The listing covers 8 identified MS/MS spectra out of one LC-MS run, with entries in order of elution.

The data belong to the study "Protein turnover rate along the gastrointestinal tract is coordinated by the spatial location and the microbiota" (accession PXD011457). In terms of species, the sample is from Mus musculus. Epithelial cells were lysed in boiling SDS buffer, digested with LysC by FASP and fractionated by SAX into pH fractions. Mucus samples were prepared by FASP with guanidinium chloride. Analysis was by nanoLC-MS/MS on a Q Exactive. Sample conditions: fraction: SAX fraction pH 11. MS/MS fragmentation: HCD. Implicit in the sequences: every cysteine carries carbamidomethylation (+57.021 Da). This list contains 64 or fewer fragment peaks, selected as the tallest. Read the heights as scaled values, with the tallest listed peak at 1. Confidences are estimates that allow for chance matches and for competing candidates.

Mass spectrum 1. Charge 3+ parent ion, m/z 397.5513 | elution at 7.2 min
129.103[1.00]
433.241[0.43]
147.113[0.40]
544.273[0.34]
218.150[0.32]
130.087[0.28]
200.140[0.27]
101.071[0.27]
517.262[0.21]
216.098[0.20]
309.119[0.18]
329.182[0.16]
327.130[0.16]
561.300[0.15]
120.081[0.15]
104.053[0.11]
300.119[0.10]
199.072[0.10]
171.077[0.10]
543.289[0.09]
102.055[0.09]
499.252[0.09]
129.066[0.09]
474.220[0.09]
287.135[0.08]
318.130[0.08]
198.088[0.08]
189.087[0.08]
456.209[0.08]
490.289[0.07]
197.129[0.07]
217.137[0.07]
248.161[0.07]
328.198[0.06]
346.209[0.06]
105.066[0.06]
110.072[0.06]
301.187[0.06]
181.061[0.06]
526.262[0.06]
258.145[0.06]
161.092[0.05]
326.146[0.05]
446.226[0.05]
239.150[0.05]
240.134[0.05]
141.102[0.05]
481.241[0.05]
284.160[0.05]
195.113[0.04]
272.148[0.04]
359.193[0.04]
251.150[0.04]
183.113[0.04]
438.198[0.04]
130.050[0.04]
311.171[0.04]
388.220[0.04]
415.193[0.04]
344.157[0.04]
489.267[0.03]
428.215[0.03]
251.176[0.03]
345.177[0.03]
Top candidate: AKTSEIQSQAK
Match confidence: 99%
Ions assigned:
129.103[1.00] "y1-H2O"
433.241[0.43] "y4"
147.113[0.40] "y1"
544.273[0.34] "y5-NH3"
218.150[0.32] "y2"
130.087[0.28] "y1-NH3"
200.140[0.27] "b2"
101.071[0.27] "imm(Q)"
517.262[0.21] "b5"
216.098[0.20] "int. QS"
309.119[0.18] "unknown"
329.182[0.16] "y3-NH3"
327.130[0.16] "unknown"
561.300[0.15] "y5"
120.081[0.15] "unknown"
104.053[0.11] "unknown"
300.119[0.10] "int. TSE-H2O"
199.072[0.10] "unknown"
171.077[0.10] "int. TS-H2O"
543.289[0.09] "y5-H2O"
102.055[0.09] "imm(E)"
499.252[0.09] "b5-H2O"
129.066[0.09] "unknown"
474.220[0.09] "unknown"
287.135[0.08] "int. SQA"
318.130[0.08] "int. TSE"
198.088[0.08] "int. QS-H2O"
189.087[0.08] "int. TS"
456.209[0.08] "unknown"
490.289[0.07] "unknown"
197.129[0.07] "unknown"
217.137[0.07] "unknown"
248.161[0.07] "unknown"
328.198[0.06] "y3-H2O"
346.209[0.06] "y3"
105.066[0.06] "unknown"
110.072[0.06] "unknown"
301.187[0.06] "b3"
181.061[0.06] "unknown"
526.262[0.06] "unknown"
258.145[0.06] "unknown"
161.092[0.05] "int. TS-CO"
326.146[0.05] "int. QSQ-H2O"
446.226[0.05] "int. KTSE"
239.150[0.05] "unknown"
240.134[0.05] "unknown"
141.102[0.05] "unknown"
481.241[0.05] "unknown"
284.160[0.05] "b3-NH3"
195.113[0.04] "unknown"
272.148[0.04] "y5-H2O 2+"
359.193[0.04] "unknown"
251.150[0.04] "unknown"
183.113[0.04] "b2-NH3"
438.198[0.04] "unknown"
130.050[0.04] "unknown"
311.171[0.04] "unknown"
388.220[0.04] "b4"
415.193[0.04] "int. QSQA"
344.157[0.04] "int. QSQ"
489.267[0.03] "a5"
428.215[0.03] "unknown"
251.176[0.03] "unknown"
345.177[0.03] "unknown"

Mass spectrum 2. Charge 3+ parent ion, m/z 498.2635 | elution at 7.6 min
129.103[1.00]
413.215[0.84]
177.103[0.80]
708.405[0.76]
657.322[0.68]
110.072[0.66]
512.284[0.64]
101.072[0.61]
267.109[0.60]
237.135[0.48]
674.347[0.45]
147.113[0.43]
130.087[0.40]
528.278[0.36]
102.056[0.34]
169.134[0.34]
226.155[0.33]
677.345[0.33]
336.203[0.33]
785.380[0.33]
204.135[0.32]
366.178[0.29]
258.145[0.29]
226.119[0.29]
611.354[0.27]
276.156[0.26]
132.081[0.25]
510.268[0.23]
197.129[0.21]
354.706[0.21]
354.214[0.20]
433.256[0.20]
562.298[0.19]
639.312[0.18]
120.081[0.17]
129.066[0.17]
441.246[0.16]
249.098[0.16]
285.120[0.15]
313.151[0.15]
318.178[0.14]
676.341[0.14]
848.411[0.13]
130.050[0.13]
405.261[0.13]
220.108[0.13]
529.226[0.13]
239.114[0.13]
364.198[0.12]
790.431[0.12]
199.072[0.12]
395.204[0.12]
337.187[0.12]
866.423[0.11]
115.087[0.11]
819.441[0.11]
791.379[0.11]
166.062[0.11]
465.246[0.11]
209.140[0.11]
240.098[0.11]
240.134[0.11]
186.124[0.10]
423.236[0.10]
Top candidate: KPQSSEQPVVHEK
Match confidence: 99%
Ions assigned:
129.103[1.00] "y1-H2O"
413.215[0.84] "y3"
177.103[0.80] "unknown"
708.405[0.76] "y6"
657.322[0.68] "b6"
110.072[0.66] "imm(H)"
512.284[0.64] "y4"
101.072[0.61] "imm(Q)"
267.109[0.60] "int. HE"
237.135[0.48] "int. VH"
674.347[0.45] "unknown"
147.113[0.43] "y1"
130.087[0.40] "y1-NH3"
528.278[0.36] "b5"
102.056[0.34] "imm(E)"
169.134[0.34] "int. PV-CO"
226.155[0.33] "b2"
677.345[0.33] "unknown"
336.203[0.33] "b3-H2O"
785.380[0.33] "b7"
204.135[0.32] "unknown"
366.178[0.29] "int. VHE"
258.145[0.29] "y2-H2O"
226.119[0.29] "int. PQ"
611.354[0.27] "y5"
276.156[0.26] "y2"
132.081[0.25] "unknown"
510.268[0.23] "b5-H2O"
197.129[0.21] "int. PV"
354.706[0.21] "y6 2+"
354.214[0.20] "b3"
433.256[0.20] "int. PVVH"
562.298[0.19] "int. PVVHE"
639.312[0.18] "b6-H2O"
120.081[0.17] "unknown"
129.066[0.17] "unknown"
441.246[0.16] "b4"
249.098[0.16] "int. HE-H2O"
285.120[0.15] "unknown"
313.151[0.15] "int. PQS"
318.178[0.14] "unknown"
676.341[0.14] "unknown"
848.411[0.13] "unknown"
130.050[0.13] "unknown"
405.261[0.13] "unknown"
220.108[0.13] "unknown"
529.226[0.13] "int. PQSSE"
239.114[0.13] "int. HE-CO"
364.198[0.12] "unknown"
790.431[0.12] "unknown"
199.072[0.12] "unknown"
395.204[0.12] "y3-H2O"
337.187[0.12] "b3-NH3"
866.423[0.11] "unknown"
115.087[0.11] "unknown"
819.441[0.11] "y7-NH3"
791.379[0.11] "unknown"
166.062[0.11] "unknown"
465.246[0.11] "int. VVHE"
209.140[0.11] "int. VH-CO"
240.098[0.11] "unknown"
240.134[0.11] "unknown"
186.124[0.10] "unknown"
423.236[0.10] "b4-H2O"

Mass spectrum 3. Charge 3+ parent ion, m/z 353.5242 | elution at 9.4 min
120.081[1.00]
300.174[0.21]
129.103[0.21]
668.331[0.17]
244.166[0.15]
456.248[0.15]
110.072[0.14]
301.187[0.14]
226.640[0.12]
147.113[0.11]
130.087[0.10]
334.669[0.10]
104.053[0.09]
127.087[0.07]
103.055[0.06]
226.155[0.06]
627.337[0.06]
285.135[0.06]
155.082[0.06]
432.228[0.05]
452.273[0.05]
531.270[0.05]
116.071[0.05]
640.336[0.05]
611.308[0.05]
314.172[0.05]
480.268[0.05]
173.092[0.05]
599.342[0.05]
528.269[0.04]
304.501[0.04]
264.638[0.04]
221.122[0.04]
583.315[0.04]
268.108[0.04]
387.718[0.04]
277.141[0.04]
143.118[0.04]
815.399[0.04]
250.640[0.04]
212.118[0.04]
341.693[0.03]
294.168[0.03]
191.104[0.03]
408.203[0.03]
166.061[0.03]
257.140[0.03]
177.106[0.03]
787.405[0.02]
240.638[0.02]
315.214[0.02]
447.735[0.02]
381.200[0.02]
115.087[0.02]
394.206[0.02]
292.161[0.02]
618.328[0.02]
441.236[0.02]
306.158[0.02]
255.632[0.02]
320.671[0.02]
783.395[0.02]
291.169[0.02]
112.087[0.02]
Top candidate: FHRSVMGPK
Match confidence: 99%
Ions assigned:
120.081[1.00] "imm(F)"
300.174[0.21] "unknown"
129.103[0.21] "y1-H2O"
668.331[0.17] "unknown"
244.166[0.15] "y2"
456.248[0.15] "y8 2+"
110.072[0.14] "imm(H)"
301.187[0.14] "y3"
226.640[0.12] "unknown"
147.113[0.11] "y1"
130.087[0.10] "y1-NH3"
334.669[0.10] "unknown"
104.053[0.09] "imm(M)"
127.087[0.07] "int. GP-CO"
103.055[0.06] "unknown"
226.155[0.06] "y2-H2O"
627.337[0.06] "b5"
285.135[0.06] "b2"
155.082[0.06] "int. GP"
432.228[0.05] "y4"
452.273[0.05] "unknown"
531.270[0.05] "unknown"
116.071[0.05] "unknown"
640.336[0.05] "unknown"
611.308[0.05] "unknown"
314.172[0.05] "b5 2+"
480.268[0.05] "int. HRSV"
173.092[0.05] "unknown"
599.342[0.05] "a5"
528.269[0.04] "b4"
304.501[0.04] "y8 3+"
264.638[0.04] "b4 2+"
221.122[0.04] "b3 2+"
583.315[0.04] "unknown"
268.108[0.04] "unknown"
387.718[0.04] "y7 2+"
277.141[0.04] "unknown"
143.118[0.04] "unknown"
815.399[0.04] "b7"
250.640[0.04] "unknown"
212.118[0.04] "b3-H2O 2+"
341.693[0.03] "unknown"
294.168[0.03] "int. HR"
191.104[0.03] "unknown"
408.203[0.03] "b7 2+"
166.061[0.03] "unknown"
257.140[0.03] "a2"
177.106[0.03] "unknown"
787.405[0.02] "a7"
240.638[0.02] "unknown"
315.214[0.02] "unknown"
447.735[0.02] "y8-NH3 2+"
381.200[0.02] "int. HRS"
115.087[0.02] "unknown"
394.206[0.02] "unknown"
292.161[0.02] "unknown"
618.328[0.02] "y6"
441.236[0.02] "b3"
306.158[0.02] "unknown"
255.632[0.02] "b4-H2O 2+"
320.671[0.02] "unknown"
783.395[0.02] "unknown"
291.169[0.02] "unknown"
112.087[0.02] "imm(R-NH3)"

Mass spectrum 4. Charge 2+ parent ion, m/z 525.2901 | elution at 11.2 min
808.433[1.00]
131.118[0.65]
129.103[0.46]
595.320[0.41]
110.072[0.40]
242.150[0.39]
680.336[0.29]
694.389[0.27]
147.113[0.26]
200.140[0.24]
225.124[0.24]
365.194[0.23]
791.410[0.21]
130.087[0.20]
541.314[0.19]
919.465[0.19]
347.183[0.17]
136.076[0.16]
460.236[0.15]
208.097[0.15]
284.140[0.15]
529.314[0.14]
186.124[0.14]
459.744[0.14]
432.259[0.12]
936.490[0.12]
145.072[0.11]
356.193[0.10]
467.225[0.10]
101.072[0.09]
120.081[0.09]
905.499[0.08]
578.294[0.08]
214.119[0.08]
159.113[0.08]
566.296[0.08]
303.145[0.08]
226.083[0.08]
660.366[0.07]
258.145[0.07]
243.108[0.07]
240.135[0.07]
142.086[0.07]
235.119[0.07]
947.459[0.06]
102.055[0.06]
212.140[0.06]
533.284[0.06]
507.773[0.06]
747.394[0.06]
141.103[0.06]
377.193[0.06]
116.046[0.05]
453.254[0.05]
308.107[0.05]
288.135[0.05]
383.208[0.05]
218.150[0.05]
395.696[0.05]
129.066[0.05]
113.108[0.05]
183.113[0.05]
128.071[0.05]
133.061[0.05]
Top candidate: LQNVYREK
Match confidence: 99%
Ions assigned:
808.433[1.00] "y6"
131.118[0.65] "unknown"
129.103[0.46] "y1-H2O"
595.320[0.41] "y4"
110.072[0.40] "unknown"
242.150[0.39] "b2"
680.336[0.29] "unknown"
694.389[0.27] "y5"
147.113[0.26] "y1"
200.140[0.24] "unknown"
225.124[0.24] "b2-NH3"
365.194[0.23] "unknown"
791.410[0.21] "y6-NH3"
130.087[0.20] "y1-NH3"
541.314[0.19] "unknown"
919.465[0.19] "y7-NH3"
347.183[0.17] "unknown"
136.076[0.16] "imm(Y)"
460.236[0.15] "y7-NH3 2+"
208.097[0.15] "unknown"
284.140[0.15] "unknown"
529.314[0.14] "unknown"
186.124[0.14] "int. NV-CO"
459.744[0.14] "y7-H2O 2+"
432.259[0.12] "y3"
936.490[0.12] "y7"
145.072[0.11] "unknown"
356.193[0.10] "b3"
467.225[0.10] "unknown"
101.072[0.09] "imm(Q)"
120.081[0.09] "unknown"
905.499[0.08] "unknown"
578.294[0.08] "y4-NH3"
214.119[0.08] "int. NV"
159.113[0.08] "unknown"
566.296[0.08] "unknown"
303.145[0.08] "unknown"
226.083[0.08] "unknown"
660.366[0.07] "unknown"
258.145[0.07] "y2-H2O"
243.108[0.07] "int. QN"
240.135[0.07] "unknown"
142.086[0.07] "unknown"
235.119[0.07] "unknown"
947.459[0.06] "unknown"
102.055[0.06] "imm(E)"
212.140[0.06] "unknown"
533.284[0.06] "int. NVYR"
507.773[0.06] "unknown"
747.394[0.06] "unknown"
141.103[0.06] "unknown"
377.193[0.06] "unknown"
116.046[0.05] "unknown"
453.254[0.05] "unknown"
308.107[0.05] "unknown"
288.135[0.05] "unknown"
383.208[0.05] "unknown"
218.150[0.05] "unknown"
395.696[0.05] "unknown"
129.066[0.05] "unknown"
113.108[0.05] "unknown"
183.113[0.05] "unknown"
128.071[0.05] "unknown"
133.061[0.05] "unknown"

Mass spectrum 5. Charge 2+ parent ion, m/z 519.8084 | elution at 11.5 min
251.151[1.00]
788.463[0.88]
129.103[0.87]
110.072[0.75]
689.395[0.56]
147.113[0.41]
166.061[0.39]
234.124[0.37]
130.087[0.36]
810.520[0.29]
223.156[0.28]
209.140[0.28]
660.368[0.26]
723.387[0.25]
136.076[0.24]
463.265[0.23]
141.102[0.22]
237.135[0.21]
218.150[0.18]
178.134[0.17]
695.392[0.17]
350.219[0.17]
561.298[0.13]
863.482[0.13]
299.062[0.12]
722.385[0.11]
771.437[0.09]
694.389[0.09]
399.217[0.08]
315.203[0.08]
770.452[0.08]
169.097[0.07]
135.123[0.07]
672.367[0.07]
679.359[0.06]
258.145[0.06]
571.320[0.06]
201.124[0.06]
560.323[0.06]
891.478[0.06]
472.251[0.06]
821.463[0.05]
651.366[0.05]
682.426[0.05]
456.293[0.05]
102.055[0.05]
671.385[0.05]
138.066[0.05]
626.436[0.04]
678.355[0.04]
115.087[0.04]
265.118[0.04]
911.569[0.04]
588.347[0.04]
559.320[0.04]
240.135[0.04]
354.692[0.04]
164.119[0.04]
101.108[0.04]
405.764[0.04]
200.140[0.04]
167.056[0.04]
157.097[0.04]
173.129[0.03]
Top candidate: LHVTVRDAK
Match confidence: 99%
Ions assigned:
251.151[1.00] "b2"
788.463[0.88] "y7"
129.103[0.87] "y1-H2O"
110.072[0.75] "imm(H)"
689.395[0.56] "y6"
147.113[0.41] "y1"
166.061[0.39] "unknown"
234.124[0.37] "unknown"
130.087[0.36] "y1-NH3"
810.520[0.29] "unknown"
223.156[0.28] "a2"
209.140[0.28] "int. HV-CO"
660.368[0.26] "unknown"
723.387[0.25] "unknown"
136.076[0.24] "unknown"
463.265[0.23] "y8 2+"
141.102[0.22] "unknown"
237.135[0.21] "int. HV"
218.150[0.18] "y2"
178.134[0.17] "unknown"
695.392[0.17] "unknown"
350.219[0.17] "b3"
561.298[0.13] "unknown"
863.482[0.13] "unknown"
299.062[0.12] "unknown"
722.385[0.11] "unknown"
771.437[0.09] "y7-NH3"
694.389[0.09] "unknown"
399.217[0.08] "unknown"
315.203[0.08] "unknown"
770.452[0.08] "y7-H2O"
169.097[0.07] "unknown"
135.123[0.07] "unknown"
672.367[0.07] "y6-NH3"
679.359[0.06] "unknown"
258.145[0.06] "unknown"
571.320[0.06] "y5-NH3"
201.124[0.06] "y2-NH3"
560.323[0.06] "unknown"
891.478[0.06] "unknown"
472.251[0.06] "y4-NH3"
821.463[0.05] "b7"
651.366[0.05] "unknown"
682.426[0.05] "unknown"
456.293[0.05] "int. VTVR"
102.055[0.05] "unknown"
671.385[0.05] "y6-H2O"
138.066[0.05] "unknown"
626.436[0.04] "unknown"
678.355[0.04] "unknown"
115.087[0.04] "unknown"
265.118[0.04] "unknown"
911.569[0.04] "unknown"
588.347[0.04] "y5"
559.320[0.04] "unknown"
240.135[0.04] "unknown"
354.692[0.04] "unknown"
164.119[0.04] "unknown"
101.108[0.04] "imm(K)"
405.764[0.04] "unknown"
200.140[0.04] "y2-H2O"
167.056[0.04] "unknown"
157.097[0.04] "unknown"
173.129[0.03] "unknown"

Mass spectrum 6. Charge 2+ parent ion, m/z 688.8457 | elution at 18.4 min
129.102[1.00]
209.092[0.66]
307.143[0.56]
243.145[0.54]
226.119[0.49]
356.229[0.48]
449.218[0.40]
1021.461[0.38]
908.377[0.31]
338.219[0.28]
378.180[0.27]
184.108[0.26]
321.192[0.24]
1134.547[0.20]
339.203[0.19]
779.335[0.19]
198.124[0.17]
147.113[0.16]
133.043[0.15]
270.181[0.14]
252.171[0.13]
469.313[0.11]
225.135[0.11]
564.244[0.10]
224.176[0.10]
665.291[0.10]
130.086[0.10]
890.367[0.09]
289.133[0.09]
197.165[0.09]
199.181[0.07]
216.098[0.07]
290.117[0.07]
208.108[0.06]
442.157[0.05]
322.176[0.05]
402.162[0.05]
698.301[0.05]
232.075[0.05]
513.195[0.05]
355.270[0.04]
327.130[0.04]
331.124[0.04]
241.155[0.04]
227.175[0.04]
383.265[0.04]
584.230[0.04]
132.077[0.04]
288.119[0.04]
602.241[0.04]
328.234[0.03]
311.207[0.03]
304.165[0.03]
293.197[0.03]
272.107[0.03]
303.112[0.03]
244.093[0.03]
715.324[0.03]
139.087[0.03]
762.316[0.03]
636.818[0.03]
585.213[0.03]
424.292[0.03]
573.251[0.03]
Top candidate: NKLIENTDAACK
Match confidence: 99%
Ions assigned:
129.102[1.00] "y1-H2O"
209.092[0.66] "unknown"
307.143[0.56] "y2"
243.145[0.54] "b2"
226.119[0.49] "b2-NH3"
356.229[0.48] "b3"
449.218[0.40] "y4"
1021.461[0.38] "y9"
908.377[0.31] "y8"
338.219[0.28] "b3-H2O"
378.180[0.27] "y3"
184.108[0.26] "unknown"
321.192[0.24] "unknown"
1134.547[0.20] "y10"
339.203[0.19] "b3-NH3"
779.335[0.19] "y7"
198.124[0.17] "unknown"
147.113[0.16] "y1"
133.043[0.15] "imm(C(cam))"
270.181[0.14] "unknown"
252.171[0.13] "unknown"
469.313[0.11] "b4"
225.135[0.11] "b2-H2O"
564.244[0.10] "y5"
224.176[0.10] "unknown"
665.291[0.10] "y6"
130.086[0.10] "y1-NH3"
890.367[0.09] "y8-H2O"
289.133[0.09] "y2-H2O"
197.165[0.09] "unknown"
199.181[0.07] "int. LI-CO"
216.098[0.07] "int. NT"
290.117[0.07] "y2-NH3"
208.108[0.06] "unknown"
442.157[0.05] "unknown"
322.176[0.05] "unknown"
402.162[0.05] "int. NTDA"
698.301[0.05] "unknown"
232.075[0.05] "int. AC"
513.195[0.05] "unknown"
355.270[0.04] "int. KLI"
327.130[0.04] "unknown"
331.124[0.04] "int. NTD"
241.155[0.04] "unknown"
227.175[0.04] "int. LI"
383.265[0.04] "unknown"
584.230[0.04] "unknown"
132.077[0.04] "unknown"
288.119[0.04] "int. TDA"
602.241[0.04] "unknown"
328.234[0.03] "a3"
311.207[0.03] "unknown"
304.165[0.03] "unknown"
293.197[0.03] "unknown"
272.107[0.03] "unknown"
303.112[0.03] "int. AAC"
244.093[0.03] "int. EN"
715.324[0.03] "unknown"
139.087[0.03] "unknown"
762.316[0.03] "y7-NH3"
636.818[0.03] "unknown"
585.213[0.03] "unknown"
424.292[0.03] "unknown"
573.251[0.03] "unknown"

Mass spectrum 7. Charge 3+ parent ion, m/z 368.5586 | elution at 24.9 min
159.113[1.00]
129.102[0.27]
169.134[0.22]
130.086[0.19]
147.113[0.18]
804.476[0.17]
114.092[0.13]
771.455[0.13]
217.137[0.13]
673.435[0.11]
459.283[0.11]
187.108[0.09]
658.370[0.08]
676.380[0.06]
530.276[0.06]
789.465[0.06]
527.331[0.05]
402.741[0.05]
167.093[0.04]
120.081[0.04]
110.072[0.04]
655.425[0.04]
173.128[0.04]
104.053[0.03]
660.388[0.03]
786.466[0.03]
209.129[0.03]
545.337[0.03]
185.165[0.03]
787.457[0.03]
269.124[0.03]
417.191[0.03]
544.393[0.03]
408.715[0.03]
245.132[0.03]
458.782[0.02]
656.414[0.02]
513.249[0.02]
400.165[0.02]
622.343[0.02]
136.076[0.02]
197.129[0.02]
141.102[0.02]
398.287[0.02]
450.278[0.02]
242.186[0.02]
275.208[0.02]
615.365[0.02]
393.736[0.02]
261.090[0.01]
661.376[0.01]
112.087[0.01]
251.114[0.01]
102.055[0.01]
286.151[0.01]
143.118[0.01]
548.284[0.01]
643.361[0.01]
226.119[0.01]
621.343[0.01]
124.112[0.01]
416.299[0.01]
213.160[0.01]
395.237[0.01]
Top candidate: SVLMERLKK
Match confidence: 99%
Ions assigned:
159.113[1.00] "a2"
129.102[0.27] "y1-H2O"
169.134[0.22] "unknown"
130.086[0.19] "y1-NH3"
147.113[0.18] "y1"
804.476[0.17] "y6"
114.092[0.13] "unknown"
771.455[0.13] "unknown"
217.137[0.13] "int. LM-CO"
673.435[0.11] "y5"
459.283[0.11] "y7 2+"
187.108[0.09] "b2"
658.370[0.08] "unknown"
676.380[0.06] "unknown"
530.276[0.06] "int. LMER"
789.465[0.06] "unknown"
527.331[0.05] "int. ERLK"
402.741[0.05] "y6 2+"
167.093[0.04] "unknown"
120.081[0.04] "unknown"
110.072[0.04] "unknown"
655.425[0.04] "y5-H2O"
173.128[0.04] "unknown"
104.053[0.03] "imm(M)"
660.388[0.03] "unknown"
786.466[0.03] "y6-H2O"
209.129[0.03] "unknown"
545.337[0.03] "unknown"
185.165[0.03] "int. VL-CO"
787.457[0.03] "y6-NH3"
269.124[0.03] "unknown"
417.191[0.03] "int. MER"
544.393[0.03] "y4"
408.715[0.03] "unknown"
245.132[0.03] "int. LM"
458.782[0.02] "unknown"
656.414[0.02] "y5-NH3"
513.249[0.02] "unknown"
400.165[0.02] "unknown"
622.343[0.02] "unknown"
136.076[0.02] "unknown"
197.129[0.02] "unknown"
141.102[0.02] "unknown"
398.287[0.02] "int. RLK"
450.278[0.02] "y7-H2O 2+"
242.186[0.02] "int. LK"
275.208[0.02] "y2"
615.365[0.02] "unknown"
393.736[0.02] "y6-H2O 2+"
261.090[0.01] "int. ME"
661.376[0.01] "unknown"
112.087[0.01] "imm(R-NH3)"
251.114[0.01] "unknown"
102.055[0.01] "imm(E)"
286.151[0.01] "int. ER"
143.118[0.01] "unknown"
548.284[0.01] "unknown"
643.361[0.01] "unknown"
226.119[0.01] "unknown"
621.343[0.01] "unknown"
124.112[0.01] "unknown"
416.299[0.01] "unknown"
213.160[0.01] "int. VL"
395.237[0.01] "unknown"

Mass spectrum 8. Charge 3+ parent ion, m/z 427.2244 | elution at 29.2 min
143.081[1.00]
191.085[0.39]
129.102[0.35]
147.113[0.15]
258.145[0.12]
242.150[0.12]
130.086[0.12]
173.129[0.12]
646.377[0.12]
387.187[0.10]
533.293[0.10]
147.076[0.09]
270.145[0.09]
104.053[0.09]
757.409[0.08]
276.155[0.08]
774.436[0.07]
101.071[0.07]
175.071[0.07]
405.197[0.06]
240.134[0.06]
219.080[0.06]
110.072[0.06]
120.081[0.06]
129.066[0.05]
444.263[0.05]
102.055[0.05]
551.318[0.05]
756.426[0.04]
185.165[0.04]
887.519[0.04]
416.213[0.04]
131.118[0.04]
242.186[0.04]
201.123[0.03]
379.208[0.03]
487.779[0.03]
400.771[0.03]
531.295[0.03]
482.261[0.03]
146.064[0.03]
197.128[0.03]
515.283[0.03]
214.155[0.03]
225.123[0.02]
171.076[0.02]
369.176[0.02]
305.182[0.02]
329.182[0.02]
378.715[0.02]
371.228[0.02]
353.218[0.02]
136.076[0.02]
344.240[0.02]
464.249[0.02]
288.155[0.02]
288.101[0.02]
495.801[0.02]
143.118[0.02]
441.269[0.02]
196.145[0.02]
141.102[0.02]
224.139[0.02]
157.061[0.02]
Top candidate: SMSSLQIKEEK
Match confidence: 99%
Ions assigned:
143.081[1.00] "unknown"
191.085[0.39] "a2"
129.102[0.35] "y1-H2O"
147.113[0.15] "y1"
258.145[0.12] "y2-H2O"
242.150[0.12] "unknown"
130.086[0.12] "y1-NH3"
173.129[0.12] "unknown"
646.377[0.12] "y5"
387.187[0.10] "y3-H2O"
533.293[0.10] "y4"
147.076[0.09] "unknown"
270.145[0.09] "int. SSL-H2O"
104.053[0.09] "imm(M)"
757.409[0.08] "y6-NH3"
276.155[0.08] "y2"
774.436[0.07] "y6"
101.071[0.07] "imm(Q)"
175.071[0.07] "unknown"
405.197[0.06] "y3"
240.134[0.06] "unknown"
219.080[0.06] "b2"
110.072[0.06] "unknown"
120.081[0.06] "unknown"
129.066[0.05] "unknown"
444.263[0.05] "y7 2+"
102.055[0.05] "imm(E)"
551.318[0.05] "unknown"
756.426[0.04] "y6-H2O"
185.165[0.04] "unknown"
887.519[0.04] "y7"
416.213[0.04] "int. SSLQ"
131.118[0.04] "unknown"
242.186[0.04] "unknown"
201.123[0.03] "unknown"
379.208[0.03] "y6-NH3 2+"
487.779[0.03] "y8 2+"
400.771[0.03] "unknown"
531.295[0.03] "y9 2+"
482.261[0.03] "unknown"
146.064[0.03] "unknown"
197.128[0.03] "unknown"
515.283[0.03] "y4-H2O"
214.155[0.03] "unknown"
225.123[0.02] "unknown"
171.076[0.02] "unknown"
369.176[0.02] "unknown"
305.182[0.02] "unknown"
329.182[0.02] "int. SLQ"
378.715[0.02] "y6-H2O 2+"
371.228[0.02] "int. IKE"
353.218[0.02] "int. IKE-H2O"
136.076[0.02] "unknown"
344.240[0.02] "unknown"
464.249[0.02] "unknown"
288.155[0.02] "int. SSL"
288.101[0.02] "b3-H2O"
495.801[0.02] "unknown"
143.118[0.02] "unknown"
441.269[0.02] "unknown"
196.145[0.02] "unknown"
141.102[0.02] "unknown"
224.139[0.02] "unknown"
157.061[0.02] "unknown"